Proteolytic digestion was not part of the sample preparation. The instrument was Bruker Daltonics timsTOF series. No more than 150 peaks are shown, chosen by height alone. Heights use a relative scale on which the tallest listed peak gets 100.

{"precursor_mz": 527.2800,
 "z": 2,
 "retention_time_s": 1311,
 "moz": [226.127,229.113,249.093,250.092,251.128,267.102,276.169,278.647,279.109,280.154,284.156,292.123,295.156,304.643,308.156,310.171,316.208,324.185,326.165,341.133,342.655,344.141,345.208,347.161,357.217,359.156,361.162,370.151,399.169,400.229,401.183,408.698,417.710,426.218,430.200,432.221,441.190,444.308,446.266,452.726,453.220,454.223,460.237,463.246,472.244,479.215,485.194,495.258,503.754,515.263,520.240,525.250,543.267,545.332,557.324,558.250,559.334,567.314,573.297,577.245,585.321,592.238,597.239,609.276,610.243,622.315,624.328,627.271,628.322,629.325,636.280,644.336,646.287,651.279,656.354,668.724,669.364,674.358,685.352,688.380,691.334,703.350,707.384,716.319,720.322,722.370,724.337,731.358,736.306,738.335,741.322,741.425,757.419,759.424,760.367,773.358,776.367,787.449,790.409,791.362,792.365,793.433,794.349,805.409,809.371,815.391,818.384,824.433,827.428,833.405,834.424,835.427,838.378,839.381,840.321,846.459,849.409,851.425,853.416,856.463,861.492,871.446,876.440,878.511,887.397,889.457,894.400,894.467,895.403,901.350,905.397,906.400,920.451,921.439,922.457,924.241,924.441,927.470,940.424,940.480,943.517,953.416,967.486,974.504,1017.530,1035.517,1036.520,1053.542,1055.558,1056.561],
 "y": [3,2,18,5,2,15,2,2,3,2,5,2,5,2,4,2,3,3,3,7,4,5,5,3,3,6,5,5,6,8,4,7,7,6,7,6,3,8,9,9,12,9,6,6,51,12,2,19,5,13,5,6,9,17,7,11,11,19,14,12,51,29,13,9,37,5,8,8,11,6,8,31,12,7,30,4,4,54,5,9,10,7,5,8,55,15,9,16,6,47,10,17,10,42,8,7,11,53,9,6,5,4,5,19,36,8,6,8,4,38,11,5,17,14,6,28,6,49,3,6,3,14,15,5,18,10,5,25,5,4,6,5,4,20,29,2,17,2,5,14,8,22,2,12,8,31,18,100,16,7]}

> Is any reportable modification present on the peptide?
The answer is no.

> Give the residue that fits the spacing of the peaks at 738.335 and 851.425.
The distance between the peaks is 113.090, which fits the residue mass of leucine or isoleucine (L/I), 113.084.

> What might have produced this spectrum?
EHIDDKIAL
Probability: 99%

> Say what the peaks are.
249.093 → b2-H2O
250.092 → b2-H2O isotope
267.102 → b2
316.208 → y3
344.141 → internal IDD
359.156 → internal DDK
361.162 → b6-NH3++
417.710 → b7-NH3++
426.218 → b7++
444.308 → y4
452.726 → b8-H2O++
453.220 → b8-NH3++
559.334 → y5
592.238 → b5-H2O
610.243 → b5
656.354 → y6-H2O
674.358 → y6
720.322 → b6-H2O
738.335 → b6
787.449 → y7
833.405 → b7-H2O
834.424 → b7-NH3
835.427 → b7-NH3 isotope
851.425 → b7
894.467 → a8
905.397 → b8-NH3
906.400 → b8-NH3 isotope
922.457 → b8
1053.542 → precursor

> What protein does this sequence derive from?
ATPase PAAT (PAAT, Q9H8K7), residues 406 to 414.

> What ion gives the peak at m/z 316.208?
The ion y3 accounts for m/z 316.208: the last 3 residues (IAL), charge 1+.